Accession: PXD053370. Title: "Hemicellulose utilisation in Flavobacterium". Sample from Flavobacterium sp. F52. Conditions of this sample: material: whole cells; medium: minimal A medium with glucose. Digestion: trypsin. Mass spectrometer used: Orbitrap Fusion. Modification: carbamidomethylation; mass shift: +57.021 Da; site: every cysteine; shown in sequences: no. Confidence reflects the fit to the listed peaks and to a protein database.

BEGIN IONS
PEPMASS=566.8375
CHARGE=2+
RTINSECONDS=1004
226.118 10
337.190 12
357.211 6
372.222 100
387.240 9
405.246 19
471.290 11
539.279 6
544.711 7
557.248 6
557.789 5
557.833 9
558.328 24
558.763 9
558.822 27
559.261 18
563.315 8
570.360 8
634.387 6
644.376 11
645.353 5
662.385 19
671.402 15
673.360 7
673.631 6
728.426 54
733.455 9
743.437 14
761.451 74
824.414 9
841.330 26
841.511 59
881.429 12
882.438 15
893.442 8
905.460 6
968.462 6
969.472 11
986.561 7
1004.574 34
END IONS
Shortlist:
1) KYLGTVVPQK 0.75
2) KYIGTVVPQK 0.25
The I/L forms fit the peaks equally well.
Observed mass: 1131.660 Da
Peaks accounted for for the first candidate: 226.118 is internal-PQ, 357.211 is internal-GTVV, 372.222 is y3, 387.240 is b3-H2O, 405.246 is b3, 471.290 is y4, 557.833 is p-H2O^2+, 558.328 is p-NH3^2+, 563.315 is b5, 570.360 is y5, 634.387 is a6, 644.376 is b6-H2O, 645.353 is b6-NH3, 662.385 is b6, 671.402 is y6, 728.426 is y7, 733.455 is a7, 743.437 is b7-H2O, 761.451 is b7, 841.511 is y8, 986.561 is b9, 1004.574 is y9